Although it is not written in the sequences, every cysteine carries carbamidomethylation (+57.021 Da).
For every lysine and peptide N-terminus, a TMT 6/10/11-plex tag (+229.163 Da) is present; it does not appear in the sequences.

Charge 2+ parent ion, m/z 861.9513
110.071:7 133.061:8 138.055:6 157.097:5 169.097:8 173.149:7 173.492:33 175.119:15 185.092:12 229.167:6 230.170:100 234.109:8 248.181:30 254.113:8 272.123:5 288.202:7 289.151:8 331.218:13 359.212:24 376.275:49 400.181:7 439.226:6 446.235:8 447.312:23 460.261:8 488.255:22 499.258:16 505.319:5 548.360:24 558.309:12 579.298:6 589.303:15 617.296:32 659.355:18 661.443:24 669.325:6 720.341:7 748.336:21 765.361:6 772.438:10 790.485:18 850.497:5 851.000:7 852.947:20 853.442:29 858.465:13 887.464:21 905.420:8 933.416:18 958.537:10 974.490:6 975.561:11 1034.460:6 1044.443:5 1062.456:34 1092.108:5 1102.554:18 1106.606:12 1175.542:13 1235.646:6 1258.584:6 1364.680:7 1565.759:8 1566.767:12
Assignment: EEEMNAELTAK 99%
Modified residues: only the fixed ones
Calculated monoisotopic mass: 1721.8911 Da
Share of listed intensity explained: 60%
Observed mass: 1721.888 Da
Termini: one end was not made by the enzyme
Order not shown by the fragments: N5-A6
Marked peaks: {"tag ion": 230.170, "a1": 331.218, "b1": 359.212, "y1": 376.275, "y2": 447.312, "a2": 460.261, "b2": 488.255, "y3": 548.360, "a3": 589.303, "b3": 617.296, "y4": 661.443, "a4": 720.341, "b4": 748.336, "y5": 790.485, "p-H2O 2+": 852.947, "p-NH3 2+": 853.442, "a6": 905.420, "b6": 933.416, "y7-NH3": 958.537, "y7": 975.561, "a7": 1034.460, "b7-H2O": 1044.443, "b7": 1062.456, "y8": 1106.606, "b8": 1175.542, "y9": 1235.646, "b9-H2O": 1258.584, "y10": 1364.680}

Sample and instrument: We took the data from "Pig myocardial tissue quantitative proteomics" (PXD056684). This sample is of Sus scrofa domesticus origin. Sample details: strain: Large White; material: myocardial tissue. The enzyme used for digestion was trypsin. Spectra were acquired by HCD fragmentation; the instrument was Orbitrap Fusion.